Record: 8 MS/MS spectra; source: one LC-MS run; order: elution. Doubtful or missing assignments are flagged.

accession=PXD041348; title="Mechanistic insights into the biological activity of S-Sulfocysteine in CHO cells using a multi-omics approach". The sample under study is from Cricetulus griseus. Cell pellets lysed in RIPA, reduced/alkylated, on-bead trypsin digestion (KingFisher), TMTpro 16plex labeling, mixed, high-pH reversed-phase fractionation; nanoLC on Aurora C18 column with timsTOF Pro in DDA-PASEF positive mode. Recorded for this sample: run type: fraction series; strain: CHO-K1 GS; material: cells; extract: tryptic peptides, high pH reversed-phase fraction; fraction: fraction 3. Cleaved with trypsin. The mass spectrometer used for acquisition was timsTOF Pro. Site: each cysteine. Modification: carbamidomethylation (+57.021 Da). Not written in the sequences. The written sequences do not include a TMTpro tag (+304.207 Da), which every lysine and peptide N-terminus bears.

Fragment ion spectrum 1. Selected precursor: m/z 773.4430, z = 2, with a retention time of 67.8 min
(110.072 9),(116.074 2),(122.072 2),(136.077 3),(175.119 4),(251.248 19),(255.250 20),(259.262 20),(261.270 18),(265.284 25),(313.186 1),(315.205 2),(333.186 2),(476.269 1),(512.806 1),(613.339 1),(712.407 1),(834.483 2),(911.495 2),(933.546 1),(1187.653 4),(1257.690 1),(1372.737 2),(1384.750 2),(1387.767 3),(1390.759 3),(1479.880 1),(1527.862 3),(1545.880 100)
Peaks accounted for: 175.12 [y1] | 834.48 [y7] | 933.55 [y8] | 613.34 [b4] | 712.41 [b5] | 911.50 [b7] | 1187.65 [b9] | 1545.88 [precursor] | 110.07 [H immonium] | 136.08 [Y immonium]
Best match: GGGHVAQIYAIR
Confidence: high, 90%
Precursor error: -2.2 ppm | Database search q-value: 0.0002

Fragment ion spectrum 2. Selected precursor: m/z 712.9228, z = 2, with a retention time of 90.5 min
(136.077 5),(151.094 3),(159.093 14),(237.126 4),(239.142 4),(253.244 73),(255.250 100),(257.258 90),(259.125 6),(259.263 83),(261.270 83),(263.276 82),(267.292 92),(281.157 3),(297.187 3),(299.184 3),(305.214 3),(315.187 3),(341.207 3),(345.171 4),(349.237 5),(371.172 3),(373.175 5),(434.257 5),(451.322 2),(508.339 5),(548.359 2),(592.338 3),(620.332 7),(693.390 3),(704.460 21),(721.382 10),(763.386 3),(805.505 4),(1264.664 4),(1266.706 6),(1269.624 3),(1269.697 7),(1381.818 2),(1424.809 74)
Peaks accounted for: 451.32 [y1] | 508.34 [y2] | 704.46 [y4] | 805.51 [y5] | 434.26 [b1] | 620.33 [b2] | 721.38 [b3] | 592.34 [a2] | 693.39 [a3] | 159.09 [W immonium] | 305.21 [intact tag]
Best match: EWTPVGK
Confidence: high, 90%
Precursor error: -0.7 ppm | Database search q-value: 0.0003

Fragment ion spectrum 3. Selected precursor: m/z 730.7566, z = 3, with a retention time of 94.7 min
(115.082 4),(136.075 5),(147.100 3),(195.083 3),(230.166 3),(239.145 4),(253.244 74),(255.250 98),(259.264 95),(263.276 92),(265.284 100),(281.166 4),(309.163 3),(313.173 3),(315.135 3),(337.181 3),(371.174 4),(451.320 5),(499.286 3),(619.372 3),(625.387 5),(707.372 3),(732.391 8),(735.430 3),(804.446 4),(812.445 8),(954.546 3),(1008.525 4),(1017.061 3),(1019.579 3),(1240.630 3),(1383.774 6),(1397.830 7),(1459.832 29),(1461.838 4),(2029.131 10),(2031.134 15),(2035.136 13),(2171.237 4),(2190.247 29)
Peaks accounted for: 451.32 [y1] | 1383.77 [b7] | 804.45 [b9-NH3 2+]
Best match: MKETVEGLQDK
Confidence: low, 60%

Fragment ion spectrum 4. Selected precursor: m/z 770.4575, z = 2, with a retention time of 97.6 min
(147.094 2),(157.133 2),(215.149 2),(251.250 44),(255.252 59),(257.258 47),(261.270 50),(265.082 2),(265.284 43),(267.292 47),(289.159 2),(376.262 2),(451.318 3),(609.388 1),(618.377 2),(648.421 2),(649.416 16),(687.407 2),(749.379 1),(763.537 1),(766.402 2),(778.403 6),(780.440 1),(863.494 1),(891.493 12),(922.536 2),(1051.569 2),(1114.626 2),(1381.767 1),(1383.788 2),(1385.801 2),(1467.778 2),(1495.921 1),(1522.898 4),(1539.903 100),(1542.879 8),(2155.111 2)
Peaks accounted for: 451.32 [y1] | 649.42 [y3] | 922.54 [y5] | 1051.57 [y6] | 618.38 [b3] | 778.40 [b4] | 891.49 [b5] | 863.49 [a5] | 1539.90 [precursor]
Best match: ALECLPTK
Confidence: high, 90%
Precursor error: +1.1 ppm | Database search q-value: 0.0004

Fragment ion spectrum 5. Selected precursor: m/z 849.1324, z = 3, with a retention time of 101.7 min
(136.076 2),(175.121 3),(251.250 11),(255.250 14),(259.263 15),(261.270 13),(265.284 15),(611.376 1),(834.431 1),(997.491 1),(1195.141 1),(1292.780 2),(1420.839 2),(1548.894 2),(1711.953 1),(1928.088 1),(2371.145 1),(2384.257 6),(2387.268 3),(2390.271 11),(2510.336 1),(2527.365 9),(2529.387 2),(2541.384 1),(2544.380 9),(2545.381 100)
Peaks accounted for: 175.12 [y1] | 834.43 [y8] | 997.49 [y9] | 611.38 [b5 2+] | 1292.78 [b6] | 1420.84 [b7] | 1548.89 [b8] | 1711.95 [b9] | 2545.38 [precursor] | 136.08 [Y immonium]
Best match: KLNQEAQQYSEALASTR
Confidence: high, 90%
Precursor error: -1.5 ppm | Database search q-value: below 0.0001

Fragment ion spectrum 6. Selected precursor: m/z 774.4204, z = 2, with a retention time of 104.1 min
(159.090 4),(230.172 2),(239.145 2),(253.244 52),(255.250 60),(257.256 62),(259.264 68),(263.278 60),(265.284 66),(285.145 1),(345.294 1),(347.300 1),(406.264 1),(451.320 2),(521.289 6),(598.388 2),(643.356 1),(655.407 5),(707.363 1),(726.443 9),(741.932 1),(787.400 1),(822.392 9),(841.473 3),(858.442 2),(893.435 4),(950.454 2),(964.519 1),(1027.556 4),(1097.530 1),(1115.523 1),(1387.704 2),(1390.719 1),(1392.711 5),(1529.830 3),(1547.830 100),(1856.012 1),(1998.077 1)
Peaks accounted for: 451.32 [y1] | 598.39 [y2] | 655.41 [y3] | 726.44 [y4] | 841.47 [y5] | 1027.56 [y6] | 406.26 [b1] | 521.29 [b2] | 707.36 [b3] | 822.39 [b4] | 893.44 [b5] | 950.45 [b6] | 1097.53 [b7] | 1547.83 [precursor] | 159.09 [W immonium]
Best match: TDWDAGFK
Confidence: high, 90%
Precursor error: -0.9 ppm | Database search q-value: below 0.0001

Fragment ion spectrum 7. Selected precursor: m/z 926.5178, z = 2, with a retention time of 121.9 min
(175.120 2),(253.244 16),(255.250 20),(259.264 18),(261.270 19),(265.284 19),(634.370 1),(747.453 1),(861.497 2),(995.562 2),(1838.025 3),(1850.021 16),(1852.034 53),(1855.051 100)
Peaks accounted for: 1852.03 [precursor]
Best match: TLLEEGYFSGK
Confidence: low, 60%

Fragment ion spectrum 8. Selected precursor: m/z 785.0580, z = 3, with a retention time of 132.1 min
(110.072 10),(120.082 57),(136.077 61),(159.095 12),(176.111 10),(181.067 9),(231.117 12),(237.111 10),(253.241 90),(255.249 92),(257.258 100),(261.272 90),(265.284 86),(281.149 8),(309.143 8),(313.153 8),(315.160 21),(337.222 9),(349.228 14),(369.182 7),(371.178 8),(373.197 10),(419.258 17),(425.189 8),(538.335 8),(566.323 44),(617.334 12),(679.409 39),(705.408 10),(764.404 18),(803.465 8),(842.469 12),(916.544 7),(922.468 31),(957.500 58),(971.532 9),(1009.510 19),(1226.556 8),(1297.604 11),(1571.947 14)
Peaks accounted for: 617.33 [y5] | 764.40 [y6] | 922.47 [y8] | 1009.51 [y9] | 1226.56 [y11] | 1297.60 [y12] | 419.26 [b1] | 566.32 [b2] | 679.41 [b3] | 842.47 [b4] | 957.50 [b5] | 538.34 [a2] | 120.08 [F immonium] | 136.08 [Y immonium]
Best match: NFLYDVAGCSGTFTVQNR
Confidence: very high, 99%
Precursor error: +1.2 ppm | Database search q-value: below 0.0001